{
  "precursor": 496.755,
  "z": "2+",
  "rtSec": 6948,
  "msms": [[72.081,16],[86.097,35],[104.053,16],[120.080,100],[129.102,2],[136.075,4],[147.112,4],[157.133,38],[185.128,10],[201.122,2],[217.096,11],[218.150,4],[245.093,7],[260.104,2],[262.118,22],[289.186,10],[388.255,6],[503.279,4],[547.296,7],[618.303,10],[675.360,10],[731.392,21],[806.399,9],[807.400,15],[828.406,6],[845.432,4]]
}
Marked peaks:
m/z 147.112: y1
m/z 618.303: y5
m/z 731.392: y6
m/z 845.432: y7
m/z 262.118: b2
m/z 129.102: y1-18
m/z 828.406: y7-17
m/z 245.093: b2-17
m/z 86.097: L/I immonium
m/z 120.080: F immonium
First choice: FNIQDDLK
Probability correct: 98%
Mods: none
Elemental formula: C44H69N11O15
Theoretical neutral mass: 991.4975 Da
Explained intensity: 56%
Bond coverage: 4 of 7
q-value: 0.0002
Organism: Pseudomonas putida
Observed mass: 991.495 Da
Order taken from the database: Q4-L7

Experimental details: Sample from Pseudomonas putida KT2440. Sample conditions: strain: PaW85 (KT2440 isogenic); material: whole cells; genotype: rluA deletion; medium: M9 glucose + casamino acids; time: mid-log phase. Cleaved with trypsin. Instrument = LTQ Orbitrap XL.